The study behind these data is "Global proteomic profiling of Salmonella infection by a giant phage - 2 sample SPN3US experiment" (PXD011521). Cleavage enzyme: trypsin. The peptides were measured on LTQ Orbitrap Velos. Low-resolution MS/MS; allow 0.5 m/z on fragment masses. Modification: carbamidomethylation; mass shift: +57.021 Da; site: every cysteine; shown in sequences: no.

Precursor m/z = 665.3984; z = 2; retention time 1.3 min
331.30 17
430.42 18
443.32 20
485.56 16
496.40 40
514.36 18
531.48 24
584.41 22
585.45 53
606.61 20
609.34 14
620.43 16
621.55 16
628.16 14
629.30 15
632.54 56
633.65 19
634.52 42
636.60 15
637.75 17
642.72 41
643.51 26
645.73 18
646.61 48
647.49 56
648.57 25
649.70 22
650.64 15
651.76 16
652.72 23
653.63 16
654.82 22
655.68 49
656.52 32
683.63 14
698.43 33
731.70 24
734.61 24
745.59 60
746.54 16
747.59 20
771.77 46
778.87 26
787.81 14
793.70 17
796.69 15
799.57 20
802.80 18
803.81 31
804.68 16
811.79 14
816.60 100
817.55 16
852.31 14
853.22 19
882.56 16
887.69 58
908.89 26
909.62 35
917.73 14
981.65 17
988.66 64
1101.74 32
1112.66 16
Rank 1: (+26)-TTLTAAITTVLAK (80%)
Measured neutral mass: 1328.782 Da
Fragment ions: 331.30: y3, 430.42: y4, 443.32: b4, 496.40: b5-H2O, 514.36: b5, 531.48: y5, 585.45: b6, 632.54: y6, 633.65: y6 M+1, 698.43: b7, 745.59: y7, 746.54: y7 M+1, 799.57: b8, 816.60: y8, 817.55: y8 M+1, 882.56: b9-H2O, 887.69: y9, 981.65: b10-H2O, 988.66: y10, 1101.74: y11, 1112.66: b11